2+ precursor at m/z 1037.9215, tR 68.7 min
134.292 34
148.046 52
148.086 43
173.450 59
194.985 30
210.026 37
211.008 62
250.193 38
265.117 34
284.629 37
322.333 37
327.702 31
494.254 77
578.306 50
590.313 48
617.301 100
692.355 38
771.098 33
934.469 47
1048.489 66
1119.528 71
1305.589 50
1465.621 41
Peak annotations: 578.31 = y4, 1048.49 = y8, 1119.53 = y9 +A, 1305.59 = y11 +GE, 1465.62 = y12 +C(+57.02), 265.12 = a2
What it could be: {"EYMDAC(+57.02)GEANNQNFQQR": "90%"}
Chemical formula: C83H123N27O32S2; Calculated monoisotopic mass: 2073.8269 Da; Mass error: +0.8 ppm; Explained intensity: 28%; Bonds covered: 5 of 16; Protein: Zinc finger CCHC domain-containing protein 8 (ZCCHC8, Q6NZY4); Protein positions: 257-273

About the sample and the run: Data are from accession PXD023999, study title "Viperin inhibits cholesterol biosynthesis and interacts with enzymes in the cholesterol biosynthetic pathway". Taxonomy: Homo sapiens. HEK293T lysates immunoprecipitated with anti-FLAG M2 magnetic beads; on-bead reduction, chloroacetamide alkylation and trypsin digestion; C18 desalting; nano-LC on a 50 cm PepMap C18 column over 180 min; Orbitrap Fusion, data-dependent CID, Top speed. Conditions of this sample: strain: HEK293T; material: cells; genotype: 3x-FLAG empty vector; treatment: anti-FLAG pull-down; extract: anti-FLAG immunoprecipitation. The protein sample was treated with trypsin for digestion. The instrument was Orbitrap Fusion, and the fragmentation method was HCD.